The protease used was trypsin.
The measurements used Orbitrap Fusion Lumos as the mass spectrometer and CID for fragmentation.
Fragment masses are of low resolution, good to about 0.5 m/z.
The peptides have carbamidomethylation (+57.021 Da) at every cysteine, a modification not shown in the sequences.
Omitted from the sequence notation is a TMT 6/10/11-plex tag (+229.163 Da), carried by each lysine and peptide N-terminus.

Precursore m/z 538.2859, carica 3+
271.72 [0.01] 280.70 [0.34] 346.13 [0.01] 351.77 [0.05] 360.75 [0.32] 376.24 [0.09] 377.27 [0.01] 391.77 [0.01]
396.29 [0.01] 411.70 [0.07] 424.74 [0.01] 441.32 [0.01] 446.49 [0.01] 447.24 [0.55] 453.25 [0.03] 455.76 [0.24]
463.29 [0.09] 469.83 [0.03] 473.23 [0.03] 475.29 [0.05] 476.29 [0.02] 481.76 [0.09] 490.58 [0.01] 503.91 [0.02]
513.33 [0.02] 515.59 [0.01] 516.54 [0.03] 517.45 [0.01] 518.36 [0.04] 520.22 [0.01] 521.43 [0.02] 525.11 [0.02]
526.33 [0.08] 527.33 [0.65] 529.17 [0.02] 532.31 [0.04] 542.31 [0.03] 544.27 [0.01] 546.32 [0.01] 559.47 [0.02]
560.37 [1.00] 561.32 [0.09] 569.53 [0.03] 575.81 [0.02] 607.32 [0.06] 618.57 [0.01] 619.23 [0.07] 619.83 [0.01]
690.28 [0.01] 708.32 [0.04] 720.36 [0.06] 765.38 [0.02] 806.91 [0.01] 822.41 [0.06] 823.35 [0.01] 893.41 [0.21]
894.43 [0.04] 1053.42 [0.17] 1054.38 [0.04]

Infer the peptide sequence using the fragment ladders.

At charge 3+, a precursor m/z of 538.2859 gives a neutral mass of 1611.836 Da.

y ladder (C-terminus first), start = water + proton (19.018):
y1 376.24: +357.22 = K(+229.16)
y2 463.29: +87.05 = S
y3 560.37: +97.08 = P
y4 720.36: +159.99 = C(+57.02)
Difference between MH+ and the last y ion: 892.48 = a gap of unknown composition

From a start of one proton (1.007), the b ions read from the N-terminal end:
b ion 607.32: +606.31 = a gap of unknown composition
b ion 708.32: +101.00 = T
b ion 765.38: +57.06 = G
b ion 822.41: +57.03 = G
b ion 893.41: +71.00 = A
b ion 1053.42: +160.01 = C(+57.02)
MH+ - H2O - last b ion: 541.41 = a gap of unknown composition

Sequence with mass gaps: <gap 606.31>TGGACPSK.

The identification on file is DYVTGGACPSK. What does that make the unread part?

606.31: [TMT6plex]-DYV, 606.322 by calculation
Peptide mass: 1611.833 Da (calculated).

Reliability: 0.99
What each peak is: 560.37 -> y3; 527.33 -> b8++; 447.24 -> b7++; 280.70 -> y3++; 360.75 -> y4++; 893.41 -> b7; 1053.42 -> b8; 561.32 -> y3 13C; 376.24 -> y1; 463.29 -> y2; 411.70 -> b6++; 619.23 -> b10++; 607.32 -> b3; 720.36 -> y4; 822.41 -> b6; 1054.38 -> b8 13C; 708.32 -> b4; 894.43 -> b7 13C; 518.36 -> b8-H2O++; 453.25 -> y7++; 542.31 -> y3-H2O; 575.81 -> b9++; 503.91 -> y8++; 765.38 -> b5; 377.27 -> y1 13C; 823.35 -> b6 13C